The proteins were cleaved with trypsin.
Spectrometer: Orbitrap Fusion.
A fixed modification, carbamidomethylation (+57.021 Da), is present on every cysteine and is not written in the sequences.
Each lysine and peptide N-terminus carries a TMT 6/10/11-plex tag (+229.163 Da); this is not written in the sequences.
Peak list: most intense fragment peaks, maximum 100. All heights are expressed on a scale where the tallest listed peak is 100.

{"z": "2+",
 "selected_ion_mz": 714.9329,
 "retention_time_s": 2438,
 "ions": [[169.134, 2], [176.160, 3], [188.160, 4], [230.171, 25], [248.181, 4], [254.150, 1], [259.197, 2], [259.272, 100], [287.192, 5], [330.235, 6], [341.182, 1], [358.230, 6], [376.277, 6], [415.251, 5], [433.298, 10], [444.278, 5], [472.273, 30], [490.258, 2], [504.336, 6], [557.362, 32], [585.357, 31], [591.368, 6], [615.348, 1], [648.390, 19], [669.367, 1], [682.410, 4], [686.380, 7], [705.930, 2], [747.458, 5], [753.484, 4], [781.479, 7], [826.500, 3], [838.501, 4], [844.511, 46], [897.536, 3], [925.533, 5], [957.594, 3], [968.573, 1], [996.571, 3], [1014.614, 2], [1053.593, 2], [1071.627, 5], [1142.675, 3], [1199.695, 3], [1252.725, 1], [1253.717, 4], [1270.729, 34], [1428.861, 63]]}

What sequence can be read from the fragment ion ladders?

Precursor m/z = 714.9329, charge = 2+, neutral mass = 1427.851 Da.

y series (read from the C-terminus; start 19.018, water plus a proton):
y1 376.277: +357.259 = K(+229.16)
y2 433.298: +57.021 = G
y3 504.336: +71.038 = A
y4 591.368: +87.032 = S
y5 648.390: +57.022 = G
y6 747.458: +99.068 = V
y7 844.511: +97.053 = P
y8 957.594: +113.083 = L/I
y9 1014.614: +57.020 = G
y(n) 1142.675: +128.061 = a gap (could be Q, or A + G, in either order)
From the last y ion to the whole peptide (MH+): 286.18 = G with the terminal +229.16

Reading the b ions from the N-terminus, with a proton (1.007) as the start:
b1 287.192: +286.185 = G with the terminal +229.16
b2 358.230: +71.038 = A
b3 415.251: +57.021 = G
b4 472.273: +57.022 = G
b5 585.357: +113.084 = L/I
b6 682.410: +97.053 = P
b7 781.479: +99.069 = V
b8 838.501: +57.022 = G
b9 925.533: +87.032 = S
b10 996.571: +71.038 = A
b11 1053.593: +57.022 = G
Step from the final b ion to the whole peptide (MH+ - H2O): 357.25 = K(+229.16)

The peptide GAGGLPVGSAGK is the match, with a theoretical mass of 1427.850 Da. Note that the steps do not separate L from I.

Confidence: secure, 99%
Identified fragments: 376.28: y1+, 433.30: y2+, 504.34: y3+, 591.37: y4+, 648.39: y5+, 747.46: y6+, 844.51: y7+, 957.59: y8+, 1014.61: y9+, 1142.68: y11+, 287.19: b1+, 358.23: b2+, 415.25: b3+, 472.27: b4+, 585.36: b5+, 682.41: b6+, 781.48: b7+, 838.50: b8+, 925.53: b9+, 996.57: b10+, 1053.59: b11+, 826.50: y7-H2O+, 259.20: a1+, 330.24: a2+, 444.28: a4+, 557.36: a5+, 753.48: a7+, 897.54: a9+, 968.57: a10+, 705.93: precursor-H2O++, 1428.86: precursor+, 254.15: int. PVG, 341.18: int. PVGS, 230.17: tag ion